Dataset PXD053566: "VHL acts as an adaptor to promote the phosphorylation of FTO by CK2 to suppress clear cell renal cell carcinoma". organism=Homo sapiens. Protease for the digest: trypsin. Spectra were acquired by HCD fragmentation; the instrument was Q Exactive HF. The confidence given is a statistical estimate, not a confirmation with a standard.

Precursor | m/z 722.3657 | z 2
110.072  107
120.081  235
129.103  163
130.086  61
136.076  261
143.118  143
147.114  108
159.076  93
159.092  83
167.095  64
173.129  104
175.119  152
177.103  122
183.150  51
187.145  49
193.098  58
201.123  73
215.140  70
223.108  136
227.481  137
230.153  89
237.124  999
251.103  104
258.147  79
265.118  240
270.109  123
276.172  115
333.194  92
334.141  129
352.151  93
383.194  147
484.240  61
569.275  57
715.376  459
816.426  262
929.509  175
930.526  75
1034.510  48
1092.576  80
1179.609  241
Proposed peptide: TYSYLTPD(cam)LWK (70%)
Peak labels:
- a2, 237.124
- y5, 715.376
- y6, 816.426
- imm Y, 136.076
- y9, 1179.609
- b2, 265.118
- y7, 929.509
- y1-H2O, 129.103
- int. PD(cam)L, 383.194
- int. YS-CO, 223.108
- b3-H2O, 334.141
- int. PD(cam), 270.109
- y1, 147.114
- int. YS, 251.103
- b3, 352.151
- y2, 333.194
- imm W, 159.092
- y8, 1092.576
- int. LT, 215.140
- int. LTPD(cam), 484.240
- y1-NH3, 130.086
- int. PD(cam)LW, 569.275
- int. LT-CO, 187.145